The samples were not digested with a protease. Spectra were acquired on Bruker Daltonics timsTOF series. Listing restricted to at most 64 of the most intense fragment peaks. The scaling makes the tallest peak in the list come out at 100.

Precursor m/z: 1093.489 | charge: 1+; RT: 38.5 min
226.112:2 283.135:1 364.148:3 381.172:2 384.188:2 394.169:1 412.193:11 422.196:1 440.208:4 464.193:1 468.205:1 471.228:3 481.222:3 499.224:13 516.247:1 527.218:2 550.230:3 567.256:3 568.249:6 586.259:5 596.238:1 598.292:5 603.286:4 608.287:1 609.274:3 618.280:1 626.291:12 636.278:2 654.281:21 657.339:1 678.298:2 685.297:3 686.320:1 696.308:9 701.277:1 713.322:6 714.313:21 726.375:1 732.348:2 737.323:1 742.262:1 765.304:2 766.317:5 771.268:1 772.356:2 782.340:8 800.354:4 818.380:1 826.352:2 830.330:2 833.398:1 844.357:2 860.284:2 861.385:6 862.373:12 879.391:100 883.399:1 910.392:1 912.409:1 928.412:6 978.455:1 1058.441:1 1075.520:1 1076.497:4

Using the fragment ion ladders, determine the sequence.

The precursor's neutral mass is 1092.482 Da, given m/z 1093.489 and charge 1+.

y series from the C-terminal end, starting value H2O + H+ (19.018):
y(n) 381.172: +362.154 = a gap of unknown composition
y(n) 468.205: +87.033 = S
y(n) 654.281: +186.076 = W
y(n) 782.340: +128.059 = Q
y(n) 879.391: +97.051 = P
y(n) 978.455: +99.064 = V
Beyond the last y ion, up to the whole peptide (MH+): 115.03 = D

From a start of one proton (1.007), the b ions read from the N-terminal end:
b(n) 440.208: +439.201 = a gap of unknown composition
b(n) 626.291: +186.083 = W
b(n) 713.322: +87.031 = S
b(n) 800.354: +87.032 = S
b(n) 928.412: +128.058 = Q
The last b ion falls 147.07 short of MH+ minus water, which corresponds to F

Peptide matched to the spectrum: DVPQWSSQF, computed mass 1092.488 Da.

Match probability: 99%
Peak labels: 226.112 is PQ internal, 381.172 is y3, 412.193 is PQW internal, 422.196 is b4-H2O, 440.208 is b4, 468.205 is y4, 499.224 is PQWS internal, 586.259 is PQWSS internal, 598.292 is a5, 608.287 is b5-H2O, 609.274 is b5-NH3, 626.291 is b5, 636.278 is y5-H2O, 654.281 is y5, 696.308 is b6-NH3, 713.322 is b6, 714.313 is PQWSSQ internal, 765.304 is y6-NH3, 772.356 is a7, 782.340 is y6, 800.354 is b7, 861.385 is y7-H2O, 862.373 is y7-NH3, 879.391 is y7, 910.392 is b8-H2O, 928.412 is b8, 978.455 is y8